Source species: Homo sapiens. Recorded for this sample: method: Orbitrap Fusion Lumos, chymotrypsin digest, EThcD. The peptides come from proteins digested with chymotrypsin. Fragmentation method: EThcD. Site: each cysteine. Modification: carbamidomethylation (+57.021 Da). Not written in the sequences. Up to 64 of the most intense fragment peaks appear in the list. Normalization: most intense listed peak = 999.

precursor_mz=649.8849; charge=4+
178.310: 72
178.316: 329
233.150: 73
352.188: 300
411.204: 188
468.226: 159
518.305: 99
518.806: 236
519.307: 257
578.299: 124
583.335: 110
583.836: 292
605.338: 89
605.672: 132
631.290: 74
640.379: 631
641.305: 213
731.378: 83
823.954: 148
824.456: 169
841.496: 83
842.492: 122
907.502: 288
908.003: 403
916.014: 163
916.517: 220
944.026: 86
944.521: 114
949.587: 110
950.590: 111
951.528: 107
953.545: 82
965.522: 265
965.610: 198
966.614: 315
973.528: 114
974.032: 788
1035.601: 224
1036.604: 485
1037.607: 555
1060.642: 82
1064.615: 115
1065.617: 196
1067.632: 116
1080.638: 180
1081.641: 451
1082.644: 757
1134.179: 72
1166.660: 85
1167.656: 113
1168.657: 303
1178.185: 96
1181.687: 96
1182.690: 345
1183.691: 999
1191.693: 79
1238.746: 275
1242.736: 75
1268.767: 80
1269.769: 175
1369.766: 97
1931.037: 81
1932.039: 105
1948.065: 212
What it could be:
1) AKDFLAGGVAAAISKTAVAPIERVKL, probability 35%
2) VYVAPLKAALSSNRAILSAANIQII, probability 10%
Observed mass: 2595.510 Da
Fragment ions for the leading candidate: {"y25^3": 842.49, "b7^2": 352.19, "b13-H2O": 1167.66, "b13-NH3": 1168.66}